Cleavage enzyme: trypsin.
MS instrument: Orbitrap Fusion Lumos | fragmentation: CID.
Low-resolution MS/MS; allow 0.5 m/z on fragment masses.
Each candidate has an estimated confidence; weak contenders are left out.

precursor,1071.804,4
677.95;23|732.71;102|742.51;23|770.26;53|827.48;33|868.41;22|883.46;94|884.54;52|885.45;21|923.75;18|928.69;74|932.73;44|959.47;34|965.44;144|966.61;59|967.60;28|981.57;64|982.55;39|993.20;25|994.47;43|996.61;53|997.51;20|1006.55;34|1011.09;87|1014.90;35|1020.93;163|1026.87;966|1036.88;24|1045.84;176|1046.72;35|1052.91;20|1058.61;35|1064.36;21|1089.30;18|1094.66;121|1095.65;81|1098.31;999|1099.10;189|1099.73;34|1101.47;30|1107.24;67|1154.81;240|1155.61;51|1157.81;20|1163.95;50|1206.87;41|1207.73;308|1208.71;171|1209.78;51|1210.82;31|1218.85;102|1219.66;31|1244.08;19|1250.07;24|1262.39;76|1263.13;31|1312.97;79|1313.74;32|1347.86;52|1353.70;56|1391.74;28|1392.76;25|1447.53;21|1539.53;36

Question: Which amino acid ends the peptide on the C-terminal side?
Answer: It is lysine (K).

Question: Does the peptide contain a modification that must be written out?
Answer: Yes, this peptide has carbamidomethylation on C29 and a TMT 6/10/11-plex tag on K36.

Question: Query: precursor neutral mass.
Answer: Result 4283.187 Da; calc: (m/z − 1.00728) × 4.

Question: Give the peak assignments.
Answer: 1098.31: y16(2+), 1154.81: y17(2+), 1218.85: y18(2+), 1262.39: y19(2+), 965.44: y23(3+), 1539.53: y25(2+), 1026.87: y25(3+), 1094.66: b10, 1207.73: b11, 1391.74: b13, 1045.84: b20(2+), 1020.93: y25-H2O(3+) or y25-NH3(3+), 1095.65: b10 13C, 1208.71: b11 13C, 1392.76: b13 13C

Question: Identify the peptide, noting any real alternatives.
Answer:
  IIPTLEEGLQLPSPTATSQLPLESDAVEC[Carbamidomethyl]LNYQHYK[TMT6plex] | confident, 99%